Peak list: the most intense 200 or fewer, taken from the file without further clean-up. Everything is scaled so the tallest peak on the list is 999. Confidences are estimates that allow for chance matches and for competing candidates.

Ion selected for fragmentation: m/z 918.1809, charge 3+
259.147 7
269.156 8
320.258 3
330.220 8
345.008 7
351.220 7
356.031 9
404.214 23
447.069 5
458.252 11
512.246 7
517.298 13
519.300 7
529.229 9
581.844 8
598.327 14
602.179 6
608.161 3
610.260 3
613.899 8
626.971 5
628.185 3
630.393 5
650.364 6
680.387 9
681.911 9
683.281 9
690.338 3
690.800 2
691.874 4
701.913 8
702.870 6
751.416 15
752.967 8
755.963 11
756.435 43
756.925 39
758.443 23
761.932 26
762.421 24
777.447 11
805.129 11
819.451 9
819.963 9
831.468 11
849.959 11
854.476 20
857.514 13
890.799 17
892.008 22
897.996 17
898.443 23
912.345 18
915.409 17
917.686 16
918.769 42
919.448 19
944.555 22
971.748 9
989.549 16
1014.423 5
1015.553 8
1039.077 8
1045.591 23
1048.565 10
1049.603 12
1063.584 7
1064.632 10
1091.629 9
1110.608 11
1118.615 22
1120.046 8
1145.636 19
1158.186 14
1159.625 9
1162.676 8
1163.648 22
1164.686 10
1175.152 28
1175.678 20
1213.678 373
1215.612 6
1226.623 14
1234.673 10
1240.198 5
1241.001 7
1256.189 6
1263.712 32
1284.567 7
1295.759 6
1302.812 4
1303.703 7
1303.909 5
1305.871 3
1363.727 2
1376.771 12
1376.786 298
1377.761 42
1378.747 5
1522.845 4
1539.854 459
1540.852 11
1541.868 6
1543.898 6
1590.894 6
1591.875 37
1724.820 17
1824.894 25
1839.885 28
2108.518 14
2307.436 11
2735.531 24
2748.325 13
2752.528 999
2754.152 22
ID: LIAHAGSLTNLAK[hydroxyisobutyryl]YPASTVQILGAEK (30%) or something else (70%)
Marked peaks: y4 404.214, y5 517.298, b7 650.364, b13-NH3²⁺ 680.387, y7 758.443, y15²⁺ 831.468, b16²⁺ 854.476, y8 857.514, b17²⁺ 897.996, b19-NH3²⁺ 989.549, y10 1045.591, b11 1091.629, b21²⁺ 1118.615, b12-NH3 1145.636, y22²⁺ 1159.625, b22²⁺ 1175.152, y12 1213.678, b25²⁺ 1303.703, parent²⁺ 1376.771, b13 1376.786, b14-NH3 1522.845, b14 1539.854, b14 13C 1540.852, b14 13C2 1541.868, y14 1590.894, parent 2752.528

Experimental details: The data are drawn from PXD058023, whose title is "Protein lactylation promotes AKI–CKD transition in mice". Organism: Mus musculus. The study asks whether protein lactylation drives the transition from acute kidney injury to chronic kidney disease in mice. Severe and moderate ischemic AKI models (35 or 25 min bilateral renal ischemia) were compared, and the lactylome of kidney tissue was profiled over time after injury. Recorded for this sample: material: kidney. Cleavage enzyme: trypsin. Data acquired on timsTOF Pro. Charge deconvolution was applied to those fragments whose charge was readable.